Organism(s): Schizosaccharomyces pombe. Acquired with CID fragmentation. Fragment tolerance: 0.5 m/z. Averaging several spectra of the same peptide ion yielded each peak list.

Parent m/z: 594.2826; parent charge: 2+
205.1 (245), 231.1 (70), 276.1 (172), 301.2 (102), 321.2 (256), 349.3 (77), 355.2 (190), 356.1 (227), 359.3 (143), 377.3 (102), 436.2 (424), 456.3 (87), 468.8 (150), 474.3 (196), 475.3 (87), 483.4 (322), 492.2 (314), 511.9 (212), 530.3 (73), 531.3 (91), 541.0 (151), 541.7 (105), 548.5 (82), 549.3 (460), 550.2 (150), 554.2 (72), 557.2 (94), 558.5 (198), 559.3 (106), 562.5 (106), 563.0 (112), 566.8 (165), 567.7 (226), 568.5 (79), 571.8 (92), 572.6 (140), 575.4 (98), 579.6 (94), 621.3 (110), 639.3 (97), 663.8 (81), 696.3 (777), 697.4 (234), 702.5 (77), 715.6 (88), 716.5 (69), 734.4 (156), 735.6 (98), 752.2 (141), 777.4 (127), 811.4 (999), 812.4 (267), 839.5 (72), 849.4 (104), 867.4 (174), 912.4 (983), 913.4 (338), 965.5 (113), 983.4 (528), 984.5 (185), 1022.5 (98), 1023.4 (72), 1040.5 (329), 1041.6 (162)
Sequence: FGATDFIDSSK
Match confidence: firm
PTMs: none
Calculated monoisotopic mass: 1186.5506 Da
Matched intensity: 67%
Bond coverage: 8 of 10
From protein: Probable S-(hydroxymethyl)glutathione dehydrogenase 1 (SPBC1539.07c, P78870)
Protein positions: 237-247
Taxon: Schizosaccharomyces pombe
Order not fixed by the main ion series: S9-K11
Peak annotations: 321.2 (y3) | 436.2 (y4) | 549.3 (y5) | 696.3 (y6) | 811.4 (y7) | 912.4 (y8) | 983.4 (y9) | 1040.5 (y10) | 205.1 (b2) | 276.1 (b3) | 377.3 (b4) | 492.2 (b5) | 639.3 (b6) | 867.4 (b8) | 531.3 (y5-H2O) | 965.5 (y9-H2O) | 483.4 (y9-H2O^2) | 1022.5 (y10-H2O) | 474.3 (b5-H2O) | 621.3 (b6-H2O) | 734.4 (b7-H2O) | 849.4 (b8-H2O) | 839.5 (a8) | 550.2 (y5 M+1) | 697.4 (y6 M+1) | 812.4 (y7 M+1) | 913.4 (y8 M+1) | 984.5 (y9 M+1) | 1041.6 (y10 M+1)